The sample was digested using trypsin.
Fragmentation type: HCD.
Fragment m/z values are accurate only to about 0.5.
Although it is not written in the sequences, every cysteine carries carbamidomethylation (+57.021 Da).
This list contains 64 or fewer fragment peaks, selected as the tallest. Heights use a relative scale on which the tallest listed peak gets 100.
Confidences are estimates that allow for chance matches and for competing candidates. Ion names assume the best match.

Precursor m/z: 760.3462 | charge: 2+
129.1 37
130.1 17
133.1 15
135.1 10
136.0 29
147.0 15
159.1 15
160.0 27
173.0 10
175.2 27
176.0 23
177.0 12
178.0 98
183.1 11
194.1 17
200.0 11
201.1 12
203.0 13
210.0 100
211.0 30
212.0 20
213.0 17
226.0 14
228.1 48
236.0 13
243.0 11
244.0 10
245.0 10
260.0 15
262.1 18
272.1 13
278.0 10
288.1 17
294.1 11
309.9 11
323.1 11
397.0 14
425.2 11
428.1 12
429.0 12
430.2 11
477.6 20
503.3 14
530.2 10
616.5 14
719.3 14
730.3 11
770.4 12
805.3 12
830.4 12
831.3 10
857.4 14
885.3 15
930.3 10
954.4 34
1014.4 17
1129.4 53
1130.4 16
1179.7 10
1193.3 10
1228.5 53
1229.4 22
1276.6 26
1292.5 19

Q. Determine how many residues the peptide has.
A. Its length is 12 residues.

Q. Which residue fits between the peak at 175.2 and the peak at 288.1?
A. The distance between the peaks is 112.9, which fits the residue mass of leucine or isoleucine (L/I), 113.1.

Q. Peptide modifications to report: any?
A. Yes. Modification(s): oxidation on M9.

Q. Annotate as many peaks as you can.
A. 175.2 is y1 | 288.1 is y2 | 719.3 is y5 | 1193.3 is y9 | 1292.5 is y10 | 228.1 is b2 | 210.0 is b2-H2O | 930.3 is b8-H2O | 200.0 is a2 | 425.2 is y3 or b4-NH3

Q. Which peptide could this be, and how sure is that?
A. VQVDEDDFM[Oxidation]HIR
Probability: 99%

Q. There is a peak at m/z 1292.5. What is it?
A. The ion y10 gives the peak at m/z 1292.5; it corresponds to the last 10 residues (VDEDDFMHIR), charge 1+.

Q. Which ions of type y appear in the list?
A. y1, y2, y5, y9 and y10.